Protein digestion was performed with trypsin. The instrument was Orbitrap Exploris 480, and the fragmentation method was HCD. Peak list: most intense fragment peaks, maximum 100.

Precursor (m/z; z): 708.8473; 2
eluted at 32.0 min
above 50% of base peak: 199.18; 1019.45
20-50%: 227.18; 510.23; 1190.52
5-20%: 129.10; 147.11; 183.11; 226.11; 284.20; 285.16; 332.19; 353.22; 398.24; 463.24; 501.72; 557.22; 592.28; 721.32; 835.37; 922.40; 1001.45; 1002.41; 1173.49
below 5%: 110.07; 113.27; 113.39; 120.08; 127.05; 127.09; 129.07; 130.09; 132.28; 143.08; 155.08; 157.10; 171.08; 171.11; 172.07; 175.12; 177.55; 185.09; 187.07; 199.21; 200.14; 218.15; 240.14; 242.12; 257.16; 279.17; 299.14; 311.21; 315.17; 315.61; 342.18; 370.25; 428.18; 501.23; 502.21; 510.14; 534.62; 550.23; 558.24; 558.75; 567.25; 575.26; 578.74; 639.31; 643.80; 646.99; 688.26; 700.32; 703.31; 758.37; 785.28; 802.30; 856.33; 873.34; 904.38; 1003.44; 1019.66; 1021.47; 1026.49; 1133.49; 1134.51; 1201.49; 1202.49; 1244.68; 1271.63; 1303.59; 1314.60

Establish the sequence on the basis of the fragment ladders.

At charge 2+, a precursor m/z of 708.8473 gives a neutral mass of 1415.680 Da.

The y ions, taken from the C-terminus, build up from water plus a proton (19.018):
y1 147.11: +128.09 = K
y2 218.15: +71.04 = A
y3 332.19: +114.04 = N
y4 463.24: +131.05 = M
y5 592.28: +129.04 = E
y6 721.32: +129.04 = E
y7 835.37: +114.05 = N
y8 922.40: +87.03 = S
y9 1019.45: +97.05 = P
y10 1133.49: +114.04 = N
y11 1190.52: +57.03 = G
y12 1303.59: +113.07 = L/I
Delta (MH+ - last y): 113.10 = L/I

Take a proton (1.007) as the start and read the b series from the N-terminus:
b2 227.18: +226.17 = maybe L/I + L/I
b3 284.20: +57.02 = G
b4 398.24: +114.04 = N

Match = ILGNPSNEEMNAK, mass (calc.) = 1415.671 Da. Caveat: nothing in these steps tells L from I.

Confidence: 0.99
Assigned peaks: 147.11 y1, 218.15 y2, 332.19 y3, 463.24 y4, 592.28 y5, 721.32 y6, 835.37 y7, 922.40 y8, 1019.45 y9, 510.23 y9²⁺, 1133.49 y10, 567.25 y10²⁺, 1190.52 y11, 1303.59 y12, 227.18 b2, 284.20 b3, 398.24 b4, 129.10 y1-H2O, 130.09 y1-NH3, 200.14 y2-H2O, 315.17 y3-NH3, 575.26 y5-NH3, 703.31 y6-H2O, 904.38 y8-H2O, 1001.45 y9-H2O, 501.72 y9-NH3²⁺, 1173.49 y11-NH3, 643.80 y12-NH3²⁺, 199.18 a2, 370.25 a4, 700.32 parent-NH3²⁺, 157.10 int. PS-CO, 171.11 int. LG, 172.07 int. GN, 185.09 int. PS, 285.16 int. LGN, 299.14 int. NPS, 428.18 int. PSNE, 557.22 int. PSNEE, 688.26 int. PSNEEM